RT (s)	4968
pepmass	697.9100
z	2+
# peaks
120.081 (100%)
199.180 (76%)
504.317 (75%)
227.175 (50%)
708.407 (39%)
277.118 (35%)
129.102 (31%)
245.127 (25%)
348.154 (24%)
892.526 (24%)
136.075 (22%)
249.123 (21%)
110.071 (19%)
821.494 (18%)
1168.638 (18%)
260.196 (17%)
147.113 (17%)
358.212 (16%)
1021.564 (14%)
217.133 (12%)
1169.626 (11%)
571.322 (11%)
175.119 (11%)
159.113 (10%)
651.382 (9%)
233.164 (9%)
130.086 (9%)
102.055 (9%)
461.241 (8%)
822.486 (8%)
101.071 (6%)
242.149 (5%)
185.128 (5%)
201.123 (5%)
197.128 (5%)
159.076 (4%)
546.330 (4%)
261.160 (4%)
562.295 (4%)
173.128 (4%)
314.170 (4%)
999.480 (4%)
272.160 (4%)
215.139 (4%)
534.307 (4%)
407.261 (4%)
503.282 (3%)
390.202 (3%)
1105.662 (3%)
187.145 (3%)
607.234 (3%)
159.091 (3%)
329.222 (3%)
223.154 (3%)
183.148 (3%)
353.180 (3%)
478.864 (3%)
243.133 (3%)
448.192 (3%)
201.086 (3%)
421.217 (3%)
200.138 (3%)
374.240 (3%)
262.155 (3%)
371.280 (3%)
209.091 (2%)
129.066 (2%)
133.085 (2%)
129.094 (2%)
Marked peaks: y1 147.113; y2 260.196; y3 407.261; y4 504.317; y5 651.382; y6 708.407; y7 821.494; y8 892.526; y9 1021.564; y10 1168.638; b2 227.175; b3 374.240; b4 503.282; y1-H2O 129.102; y1-NH3 130.086; a2 199.180; int. AI 185.128; int. EA 201.086; int. FP-CO 217.133; int. LF-CO 233.164; int. AIG 242.149; int. FP 245.127; int. FE-CO 249.123; int. LF 261.160; int. FE 277.118; int. EAI 314.170; int. FEA 348.154; int. PFL 358.212; int. LFE 390.202; int. LFEA 461.241; E immonium 102.055; F immonium 120.081
Assignment: LLFEAIGFPFLK [0.99]
PTMs: none
Molecular formula: C72H107N13O15
Calculated mass: 1393.8010 Da
Error: +3.2 ppm
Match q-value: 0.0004
Observed mass: 1393.805 Da
Residues the ladder does not order: none

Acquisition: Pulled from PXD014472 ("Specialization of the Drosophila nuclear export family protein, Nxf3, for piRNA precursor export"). Origin (species): Drosophila melanogaster. The study asks how piRNA precursors from dual-strand clusters in Drosophila ovaries are exported from the nucleus, and identifies Bootlegger and Nxf3 as required factors. Nxf3 was immunoprecipitated from wild-type ovaries and its co-purifying proteins were identified by mass spectrometry. Conditions of this sample: strain: w1118; material: ovary; genotype: wild type (control); time: 3-5 days old; treatment: Nxf3 immunoprecipitation; extract: anti-Nxf3 immunoprecipitate, on-bead trypsin digest. enzyme=trypsin. MS2 spectra: HCD, acquired on Q Exactive HF.